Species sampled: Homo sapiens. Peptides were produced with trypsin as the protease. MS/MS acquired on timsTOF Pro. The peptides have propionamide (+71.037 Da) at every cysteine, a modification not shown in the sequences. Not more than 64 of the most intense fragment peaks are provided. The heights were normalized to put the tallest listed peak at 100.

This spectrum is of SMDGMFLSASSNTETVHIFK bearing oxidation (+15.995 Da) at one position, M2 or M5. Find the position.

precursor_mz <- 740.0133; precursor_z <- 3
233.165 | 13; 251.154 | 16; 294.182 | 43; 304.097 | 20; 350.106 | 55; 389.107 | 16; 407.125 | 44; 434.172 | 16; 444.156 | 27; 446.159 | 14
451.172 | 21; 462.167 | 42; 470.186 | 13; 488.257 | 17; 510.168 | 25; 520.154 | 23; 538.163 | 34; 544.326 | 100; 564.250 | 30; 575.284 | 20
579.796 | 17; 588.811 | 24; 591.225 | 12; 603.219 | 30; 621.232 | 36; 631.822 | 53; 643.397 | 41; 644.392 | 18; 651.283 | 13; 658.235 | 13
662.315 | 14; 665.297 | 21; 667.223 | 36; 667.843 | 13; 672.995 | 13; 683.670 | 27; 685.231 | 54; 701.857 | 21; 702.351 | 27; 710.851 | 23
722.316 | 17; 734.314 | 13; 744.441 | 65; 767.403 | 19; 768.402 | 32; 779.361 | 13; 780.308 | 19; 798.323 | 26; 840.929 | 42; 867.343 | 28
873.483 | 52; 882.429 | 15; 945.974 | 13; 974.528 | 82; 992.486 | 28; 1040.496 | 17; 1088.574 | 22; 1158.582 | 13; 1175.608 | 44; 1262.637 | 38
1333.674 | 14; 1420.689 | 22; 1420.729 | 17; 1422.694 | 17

The signal assigned to b3+ at 350.106, b4+ at 407.125 and y18++ at 992.486 is compatible with M2 and not with M5. The modification is assigned to M2: SM[Oxidation]DGMFLSASSNTETVHIFK.

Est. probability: 98%
Assigned peaks: 294.18 (y2+), 304.10 (internal DGM), 350.11 (b3+), 389.11 (b4-H2O+), 407.13 (b4+), 510.17 (a5+), 520.15 (b5-H2O+), 538.16 (b5+), 544.33 (y4+), 579.80 (y10-NH3++), 621.23 (b6-CH4SO+), 631.82 (y11++), 643.40 (y5+), 667.22 (b6-H2O+), 685.23 (b6+), 701.86 (y13-H2O++), 702.35 (y13-NH3++), 710.85 (y13++), 734.31 (b7-CH4SO+), 744.44 (y6+), 767.40 (y14++), 780.31 (b7-H2O+), 798.32 (b7+), 840.93 (y15++), 867.34 (b8-H2O+), 873.48 (y7+), 974.53 (y8+), 992.49 (y18++), 1088.57 (y9+), 1158.58 (y10-NH3+), 1175.61 (y10+), 1262.64 (y11+), 1333.67 (y12+), 1420.69 (y13+)